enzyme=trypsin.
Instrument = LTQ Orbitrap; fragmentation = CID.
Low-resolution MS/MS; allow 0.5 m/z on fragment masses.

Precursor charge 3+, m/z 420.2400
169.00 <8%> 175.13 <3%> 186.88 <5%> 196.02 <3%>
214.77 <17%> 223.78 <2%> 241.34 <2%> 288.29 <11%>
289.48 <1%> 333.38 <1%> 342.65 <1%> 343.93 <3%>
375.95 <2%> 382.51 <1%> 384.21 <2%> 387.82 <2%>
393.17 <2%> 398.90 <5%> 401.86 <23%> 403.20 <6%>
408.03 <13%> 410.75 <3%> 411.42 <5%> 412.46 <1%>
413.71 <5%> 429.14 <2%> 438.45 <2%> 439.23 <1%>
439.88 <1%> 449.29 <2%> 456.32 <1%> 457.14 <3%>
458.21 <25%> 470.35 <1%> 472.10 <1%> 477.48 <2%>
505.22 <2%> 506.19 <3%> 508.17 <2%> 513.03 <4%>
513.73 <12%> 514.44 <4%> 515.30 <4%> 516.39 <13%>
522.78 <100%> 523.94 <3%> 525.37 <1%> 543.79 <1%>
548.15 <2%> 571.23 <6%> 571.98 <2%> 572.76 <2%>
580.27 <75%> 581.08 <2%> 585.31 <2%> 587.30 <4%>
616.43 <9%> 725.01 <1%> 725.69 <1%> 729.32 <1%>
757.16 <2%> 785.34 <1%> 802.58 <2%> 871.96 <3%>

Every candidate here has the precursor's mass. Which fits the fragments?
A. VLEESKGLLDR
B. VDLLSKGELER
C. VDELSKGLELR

The answer is C, VDELSKGLELR.

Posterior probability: 99%
Peak labels: y9++ (522.78) | y10++ (580.27) | y8++ (458.21) | y7++ (401.86) | b2 (214.77) | y9-H2O++ (513.73) | y2 (288.29) | y5 (587.30) | b4 (457.14) | y1 (175.13) | b3 (343.93)